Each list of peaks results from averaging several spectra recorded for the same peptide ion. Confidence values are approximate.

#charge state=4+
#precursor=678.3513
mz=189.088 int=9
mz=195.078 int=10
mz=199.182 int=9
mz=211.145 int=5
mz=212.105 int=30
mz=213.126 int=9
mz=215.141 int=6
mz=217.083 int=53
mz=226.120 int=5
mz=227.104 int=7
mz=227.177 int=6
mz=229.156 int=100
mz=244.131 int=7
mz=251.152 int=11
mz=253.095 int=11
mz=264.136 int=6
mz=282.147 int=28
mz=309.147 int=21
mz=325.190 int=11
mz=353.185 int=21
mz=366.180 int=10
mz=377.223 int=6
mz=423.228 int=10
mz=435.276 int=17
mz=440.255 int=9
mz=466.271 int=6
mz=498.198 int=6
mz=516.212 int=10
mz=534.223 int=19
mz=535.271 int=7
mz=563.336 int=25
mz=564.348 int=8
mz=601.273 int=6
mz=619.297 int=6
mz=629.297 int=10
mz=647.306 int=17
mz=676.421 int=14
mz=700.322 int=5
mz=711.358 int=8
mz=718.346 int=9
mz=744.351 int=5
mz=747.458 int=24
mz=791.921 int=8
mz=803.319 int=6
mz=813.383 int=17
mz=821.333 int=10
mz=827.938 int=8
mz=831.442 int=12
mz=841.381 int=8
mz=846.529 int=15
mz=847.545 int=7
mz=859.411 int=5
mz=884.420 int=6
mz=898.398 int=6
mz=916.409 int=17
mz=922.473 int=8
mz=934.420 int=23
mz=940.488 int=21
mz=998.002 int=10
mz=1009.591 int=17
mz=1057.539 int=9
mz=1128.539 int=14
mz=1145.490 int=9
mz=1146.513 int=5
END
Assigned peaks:
  264.136 b3-H2O
  282.147 b3
  325.190 a4
  353.185 b4
  366.180 int. LHD
  435.276 y3
  466.271 b5
  563.336 y4
  564.348 y4 M+1
  676.421 y5
  711.358 y18³⁺
  747.458 y6
  791.921 y13²⁺
  831.442 b8
  846.529 y7
  847.545 y7 M+1
  940.488 y16²⁺
  998.002 y17²⁺
  1009.591 y8
  1057.539 b10
Best hit: Q(-17.03)VAAILHDPEASENDKYVALQFLR [99%]
PTMs: cyclisation to pyroglutamate on Q1
Calculated mass: 2709.3762 Da
Share of listed intensity explained: 33%
Residues whose order the peaks leave open: Q1-A3, P9-E10, S12-K16, F22-R24

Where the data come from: The sample was obtained from Escherichia coli. The method of fragmentation was HCD.